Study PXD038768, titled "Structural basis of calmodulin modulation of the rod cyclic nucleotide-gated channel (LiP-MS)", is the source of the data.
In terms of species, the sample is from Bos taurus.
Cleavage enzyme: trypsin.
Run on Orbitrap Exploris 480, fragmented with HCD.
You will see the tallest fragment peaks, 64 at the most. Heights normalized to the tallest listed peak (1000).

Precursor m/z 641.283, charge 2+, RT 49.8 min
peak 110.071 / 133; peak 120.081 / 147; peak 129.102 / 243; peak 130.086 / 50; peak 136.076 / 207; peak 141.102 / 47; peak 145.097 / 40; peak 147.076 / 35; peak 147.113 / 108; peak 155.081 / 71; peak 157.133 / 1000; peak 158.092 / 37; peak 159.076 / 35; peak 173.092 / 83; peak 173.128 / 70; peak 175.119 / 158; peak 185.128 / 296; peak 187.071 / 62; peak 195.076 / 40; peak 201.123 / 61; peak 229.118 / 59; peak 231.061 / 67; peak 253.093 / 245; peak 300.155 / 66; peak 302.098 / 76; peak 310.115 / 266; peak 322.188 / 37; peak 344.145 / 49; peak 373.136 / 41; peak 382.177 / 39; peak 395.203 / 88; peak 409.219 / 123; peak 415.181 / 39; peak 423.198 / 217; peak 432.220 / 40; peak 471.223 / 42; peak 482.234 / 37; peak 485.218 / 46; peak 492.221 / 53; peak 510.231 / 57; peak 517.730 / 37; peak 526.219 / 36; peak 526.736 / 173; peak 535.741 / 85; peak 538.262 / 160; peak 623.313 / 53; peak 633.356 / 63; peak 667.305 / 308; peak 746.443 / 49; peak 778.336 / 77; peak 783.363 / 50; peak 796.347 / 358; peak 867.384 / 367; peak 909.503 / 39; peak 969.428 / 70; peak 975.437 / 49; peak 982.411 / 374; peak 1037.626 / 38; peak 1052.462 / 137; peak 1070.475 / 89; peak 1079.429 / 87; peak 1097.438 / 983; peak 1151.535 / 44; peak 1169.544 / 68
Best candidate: ALDDAEEESFR (confidence 99%)
Mods: none
Intensity explained: 60%
Neutral mass: 1280.551 Da
Peak annotations:
mz,ion
120.08,imm. F
157.13,a2+
158.09,y1-NH3+
159.08,int. DA-CO
175.12,y1+
185.13,b2+
187.07,int. DA
201.12,int. LD-CO
229.12,int. LD
231.06,int. DD
300.16,b3+
302.10,int. DDA
322.19,y2+
344.15,int. LDD
409.22,y3+
415.18,b4+
538.26,y4+
667.31,y5+
778.34,y6-H2O+
796.35,y6+
867.38,y7+
982.41,y8+
1079.43,y9-H2O+
1097.44,y9+